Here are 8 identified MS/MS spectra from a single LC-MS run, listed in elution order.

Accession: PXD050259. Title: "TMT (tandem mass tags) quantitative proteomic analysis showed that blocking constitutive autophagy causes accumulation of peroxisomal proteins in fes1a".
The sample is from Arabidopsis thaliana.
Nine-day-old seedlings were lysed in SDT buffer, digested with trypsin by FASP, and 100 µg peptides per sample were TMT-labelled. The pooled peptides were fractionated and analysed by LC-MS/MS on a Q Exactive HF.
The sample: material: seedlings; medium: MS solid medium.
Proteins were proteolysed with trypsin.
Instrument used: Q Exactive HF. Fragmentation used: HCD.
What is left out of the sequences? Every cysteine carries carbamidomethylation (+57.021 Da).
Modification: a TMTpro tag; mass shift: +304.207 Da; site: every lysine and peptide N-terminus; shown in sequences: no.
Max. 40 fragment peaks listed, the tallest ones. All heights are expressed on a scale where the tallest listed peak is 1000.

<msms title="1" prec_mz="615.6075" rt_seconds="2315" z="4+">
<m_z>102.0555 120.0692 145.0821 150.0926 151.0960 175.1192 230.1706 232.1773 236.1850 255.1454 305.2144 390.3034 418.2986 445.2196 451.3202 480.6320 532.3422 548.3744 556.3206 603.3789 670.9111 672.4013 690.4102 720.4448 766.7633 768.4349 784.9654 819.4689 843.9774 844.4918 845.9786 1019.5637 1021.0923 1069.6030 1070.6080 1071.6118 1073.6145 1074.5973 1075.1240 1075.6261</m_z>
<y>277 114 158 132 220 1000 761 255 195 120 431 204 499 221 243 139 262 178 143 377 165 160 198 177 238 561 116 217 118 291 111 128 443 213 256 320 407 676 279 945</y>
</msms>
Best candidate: IGGASEAEVGEKKDR as its M+1 isotope [99%]
Formula: C87[13C]21H183N23[15N]6O34
Interpreted peaks:
175.1192: y1
670.9111: y6(2+)
720.4448: y7(2+)
480.6320: y7(3+)
784.9654: y8(2+)
418.2986: b1
532.3422: b3
603.3789: b4
690.4102: b5
672.4013: b5-18
390.3034: a1
102.0555: imm(E)
305.2144: whole tag

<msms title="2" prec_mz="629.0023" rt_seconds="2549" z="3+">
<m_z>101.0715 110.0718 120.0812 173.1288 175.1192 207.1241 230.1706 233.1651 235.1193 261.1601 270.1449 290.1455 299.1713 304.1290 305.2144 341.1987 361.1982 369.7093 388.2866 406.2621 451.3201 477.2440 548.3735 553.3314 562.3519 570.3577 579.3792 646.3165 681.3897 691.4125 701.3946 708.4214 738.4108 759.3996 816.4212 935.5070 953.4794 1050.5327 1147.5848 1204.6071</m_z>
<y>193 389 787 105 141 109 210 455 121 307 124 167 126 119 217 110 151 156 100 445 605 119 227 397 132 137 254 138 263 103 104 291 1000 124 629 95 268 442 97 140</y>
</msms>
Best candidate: TFQGPPHGIQVERD [99%]
Formula: C77[13C]7H130N22[15N]2O25; Precursor mass error: +1.9 ppm
Interpreted peaks:
290.1455: y2
646.3165: y5
759.3996: y6
816.4212: y7
953.4794: y8
477.2440: y8(2+)
1050.5327: y9
1147.5848: y10
1204.6071: y11
406.2621: b1
553.3314: b2
681.3897: b3
738.4108: b4
207.1241: int. PH-28
235.1193: int. PH
299.1713: int. GIQ
101.0715: imm(Q)
110.0718: imm(H)
120.0812: imm(F)
305.2144: whole tag

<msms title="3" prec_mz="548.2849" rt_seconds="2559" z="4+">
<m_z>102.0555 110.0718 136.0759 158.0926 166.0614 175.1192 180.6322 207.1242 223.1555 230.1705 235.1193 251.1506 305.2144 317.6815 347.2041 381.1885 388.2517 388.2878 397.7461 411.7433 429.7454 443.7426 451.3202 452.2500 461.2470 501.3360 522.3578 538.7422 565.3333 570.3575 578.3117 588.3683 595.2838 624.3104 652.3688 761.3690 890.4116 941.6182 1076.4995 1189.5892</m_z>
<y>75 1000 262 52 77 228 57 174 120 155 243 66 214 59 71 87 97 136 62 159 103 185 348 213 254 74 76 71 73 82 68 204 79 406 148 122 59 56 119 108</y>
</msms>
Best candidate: M(+15.99)LSPHILGEEHYNTAR as its M+2 isotope [99%]
Formula: C89[13C]7H151N25[15N]2O29S
Interpreted peaks:
175.1192: y1
347.2041: y3
461.2470: y4
624.3104: y5
761.3690: y6
381.1885: y6(2+)
890.4116: y7
538.7422: y9(2+)
595.2838: y10(2+)
452.2500: b1
565.3333: b2
652.3688: b3
443.7426: b5(2+)
158.0926: y1-17
501.3360: b2-64
588.3683: b3-64
207.1242: int. PH-28
223.1555: int. HI-28
235.1193: int. PH
251.1506: int. HI
102.0555: imm(E)
110.0718: imm(H)
136.0759: imm(Y)
305.2144: whole tag

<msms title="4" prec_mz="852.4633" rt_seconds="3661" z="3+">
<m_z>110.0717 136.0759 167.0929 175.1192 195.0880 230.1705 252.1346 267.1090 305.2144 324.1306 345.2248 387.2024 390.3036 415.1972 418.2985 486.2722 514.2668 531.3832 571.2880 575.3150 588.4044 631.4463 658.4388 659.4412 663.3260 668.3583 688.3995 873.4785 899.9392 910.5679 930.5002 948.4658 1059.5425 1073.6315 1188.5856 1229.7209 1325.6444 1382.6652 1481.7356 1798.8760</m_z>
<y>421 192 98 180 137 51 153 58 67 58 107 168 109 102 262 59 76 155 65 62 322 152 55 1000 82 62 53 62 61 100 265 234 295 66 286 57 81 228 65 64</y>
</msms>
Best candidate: LIGAPPGYVGHEEGGQLTEAVR as its M+1 isotope [99%]
Formula: C107[13C]7H181N29[15N]2O35
Interpreted peaks:
175.1192: y1
345.2248: y3
575.3150: y5
688.3995: y6
873.4785: y8
930.5002: y9
1059.5425: y10
1188.5856: y11
1325.6444: y12
663.3260: y12(2+)
1382.6652: y13
1481.7356: y14
1798.8760: y17
899.9392: y17(2+)
948.4658: y18(2+)
418.2985: b1
531.3832: b2
588.4044: b3
659.4412: b4
910.5679: b7
1073.6315: b8
1229.7209: b10
390.3036: a1
631.4463: a4
167.0929: int. GH-28
195.0880: int. GH
252.1346: int. PPG
267.1090: int. HE
324.1306: int. GHE
415.1972: int. PPGY
514.2668: int. PPGYV
571.2880: int. PPGYVG
110.0717: imm(H)
136.0759: imm(Y)
305.2144: whole tag

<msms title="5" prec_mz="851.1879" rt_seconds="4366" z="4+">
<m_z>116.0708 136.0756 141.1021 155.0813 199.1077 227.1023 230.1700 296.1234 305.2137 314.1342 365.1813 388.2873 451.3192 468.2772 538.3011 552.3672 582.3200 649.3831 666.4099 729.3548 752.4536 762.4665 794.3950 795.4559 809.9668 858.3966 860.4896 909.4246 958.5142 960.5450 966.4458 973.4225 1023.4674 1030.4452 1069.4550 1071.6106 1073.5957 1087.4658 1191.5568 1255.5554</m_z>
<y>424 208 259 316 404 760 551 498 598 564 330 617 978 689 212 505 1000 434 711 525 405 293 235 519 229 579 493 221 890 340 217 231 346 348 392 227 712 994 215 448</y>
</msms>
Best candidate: YNM(+15.99)EN(+0.98)GGPAPESITDKIYENTK as its M+1 isotope [90%]
Formula: C130[13C]21H237N29[15N]6O50S
Interpreted peaks:
451.3192: y1
552.3672: y2
666.4099: y3
795.4559: y4
958.5142: y5
752.4536: y7(2+)
809.9668: y8(2+)
860.4896: y9(2+)
960.5450: y11(2+)
1073.5957: y13(2+)
468.2772: b1
582.3200: b2
729.3548: b3
858.3966: b4
973.4225: b5
1030.4452: b6
1087.4658: b7
1255.5554: b9
649.3831: y3-17
794.3950: b4-64
909.4246: b5-64
966.4458: b6-64
1023.4674: b7-64
1069.4550: b7-18
1191.5568: b9-64
155.0813: int. GP
199.1077: int. PE-28
227.1023: int. PE
296.1234: int. PES-18
314.1342: int. PES
762.4665: int. ITDK
136.0756: imm(Y)
305.2137: whole tag

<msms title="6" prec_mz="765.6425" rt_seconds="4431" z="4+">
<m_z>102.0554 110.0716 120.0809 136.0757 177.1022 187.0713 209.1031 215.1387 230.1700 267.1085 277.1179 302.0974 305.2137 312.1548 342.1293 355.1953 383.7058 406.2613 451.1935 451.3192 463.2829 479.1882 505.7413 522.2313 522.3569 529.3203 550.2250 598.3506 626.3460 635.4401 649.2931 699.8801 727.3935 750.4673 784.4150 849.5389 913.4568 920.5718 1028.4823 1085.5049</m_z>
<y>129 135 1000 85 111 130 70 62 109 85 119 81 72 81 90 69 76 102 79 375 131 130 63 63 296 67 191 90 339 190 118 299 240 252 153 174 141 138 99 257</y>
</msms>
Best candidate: TGYTGEDGFEISVPDEHAVDLAK as its M+1 isotope [99%]
Formula: C123[13C]14H210N28[15N]4O46
Interpreted peaks:
451.3192: y1
522.3569: y2
635.4401: y3
750.4673: y4
849.5389: y5
920.5718: y6
529.3203: y7(2+)
699.8801: y10(2+)
406.2613: b1
463.2829: b2
626.3460: b3
727.3935: b4
784.4150: b5
913.4568: b6
1028.4823: b7
1085.5049: b8
598.3506: a3
187.0713: int. GE
209.1031: int. HA
267.1085: int. EH
277.1179: int. FE
302.0974: int. GED
312.1548: int. VPD
342.1293: int. PDE
479.1882: int. PDEH
550.2250: int. PDEHA
649.2931: int. PDEHAV
102.0554: imm(E)
110.0716: imm(H)
120.0809: imm(F)
136.0757: imm(Y)
305.2137: whole tag

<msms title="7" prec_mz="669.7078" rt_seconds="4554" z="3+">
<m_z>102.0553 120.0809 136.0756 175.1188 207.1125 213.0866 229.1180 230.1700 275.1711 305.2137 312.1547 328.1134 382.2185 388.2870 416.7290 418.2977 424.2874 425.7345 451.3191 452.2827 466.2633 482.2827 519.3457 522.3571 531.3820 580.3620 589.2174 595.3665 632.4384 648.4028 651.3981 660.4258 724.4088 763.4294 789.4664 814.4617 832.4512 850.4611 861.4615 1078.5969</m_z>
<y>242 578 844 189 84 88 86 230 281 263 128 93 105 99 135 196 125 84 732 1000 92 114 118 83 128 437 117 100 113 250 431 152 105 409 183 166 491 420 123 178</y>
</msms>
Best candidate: FPVDSVELYAEK as its M+2 isotope [99%]
Formula: C81[13C]14H147N15[15N]4O27
Interpreted peaks:
451.3191: y1
580.3620: y2
651.3981: y3
814.4617: y4
452.2827: b1
648.4028: b3
763.4294: b4
850.4611: b5
832.4512: b5-18
424.2874: a1
229.1180: int. VE
312.1547: int. PVD
102.0553: imm(E)
120.0809: imm(F)
136.0756: imm(Y)
305.2137: whole tag

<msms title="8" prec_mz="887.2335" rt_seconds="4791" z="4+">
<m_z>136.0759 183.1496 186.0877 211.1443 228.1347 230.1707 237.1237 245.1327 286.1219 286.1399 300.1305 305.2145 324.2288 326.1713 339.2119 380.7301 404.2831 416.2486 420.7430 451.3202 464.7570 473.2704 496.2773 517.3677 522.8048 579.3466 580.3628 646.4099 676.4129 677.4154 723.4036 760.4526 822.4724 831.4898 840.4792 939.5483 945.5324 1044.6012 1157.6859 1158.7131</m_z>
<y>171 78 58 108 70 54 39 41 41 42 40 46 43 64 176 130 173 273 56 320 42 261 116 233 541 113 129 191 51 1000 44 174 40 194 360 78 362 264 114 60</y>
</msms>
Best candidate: VIENANVIM(+15.99)ATYEDPLLGDVQVYPEK as its M+1 isotope [90%]
Formula: C147[13C]14H256N32[15N]4O50S
Interpreted peaks:
451.3202: y1
580.3628: y2
677.4154: y3
339.2119: y3(2+)
840.4792: y4
420.7430: y4(2+)
939.5483: y5
404.2831: b1
517.3677: b2
646.4099: b3
760.4526: b4
831.4898: b5
945.5324: b6
1044.6012: b7
1157.6859: b8
822.4724: y4-18
183.1496: int. PL-28
186.0877: int. NA
211.1443: int. PL
228.1347: int. VQ
286.1399: int. LGD
300.1305: int. NAN
324.2288: int. PLL
326.1713: int. DPL
496.2773: int. PLLGD
136.0759: imm(Y)
305.2145: whole tag